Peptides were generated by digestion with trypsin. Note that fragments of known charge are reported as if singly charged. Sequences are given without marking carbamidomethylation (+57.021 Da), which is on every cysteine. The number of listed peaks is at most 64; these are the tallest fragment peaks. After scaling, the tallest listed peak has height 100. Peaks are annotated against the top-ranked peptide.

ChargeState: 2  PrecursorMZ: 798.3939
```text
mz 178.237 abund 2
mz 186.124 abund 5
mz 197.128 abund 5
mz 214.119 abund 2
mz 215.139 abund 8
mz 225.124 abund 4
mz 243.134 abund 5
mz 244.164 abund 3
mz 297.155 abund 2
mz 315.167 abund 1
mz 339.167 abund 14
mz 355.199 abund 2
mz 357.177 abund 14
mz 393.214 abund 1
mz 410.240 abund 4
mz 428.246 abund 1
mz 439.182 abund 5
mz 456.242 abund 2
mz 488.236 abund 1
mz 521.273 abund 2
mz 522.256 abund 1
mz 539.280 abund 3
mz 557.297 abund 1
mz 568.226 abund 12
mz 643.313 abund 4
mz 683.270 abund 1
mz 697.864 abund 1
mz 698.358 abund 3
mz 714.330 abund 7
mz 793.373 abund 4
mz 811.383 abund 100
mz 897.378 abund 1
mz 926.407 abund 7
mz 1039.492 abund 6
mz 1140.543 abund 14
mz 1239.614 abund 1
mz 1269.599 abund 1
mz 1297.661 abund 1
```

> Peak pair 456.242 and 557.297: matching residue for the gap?
Gap of 101.055 observed, consistent with residue mass 101.048 for threonine (T).

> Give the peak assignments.
186.124 int. NV-CO; 214.119 int. NV; 215.139 a2; 225.124 b2-H2O; 243.134 b2; 244.164 y2; 297.155 int. NVT-H2O; 315.167 int. NVT; 339.167 b3-H2O; 355.199 y3-H2O; 357.177 b3; 439.182 int. DPPE; 456.242 b4; 488.236 y4; 539.280 b5-H2O; 557.297 b5; 568.226 int. PPEDE; 714.330 y6; 793.373 y7-H2O; 811.383 y7; 926.407 y8; 1039.492 y9; 1140.543 y10; 1239.614 y11

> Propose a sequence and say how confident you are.
ELNVTLDPPEDEPK 99%

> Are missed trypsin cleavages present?
Zero.

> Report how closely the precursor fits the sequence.
The calculated m/z equals 798.3936; accordingly, the error equals +0.4 ppm.

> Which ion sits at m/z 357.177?
Assignment for m/z 357.177: b3, i.e. the first 3 residues (ELN), charge 1+.

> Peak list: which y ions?
y2, y4, y6, y7, y8, y9, y10 and y11.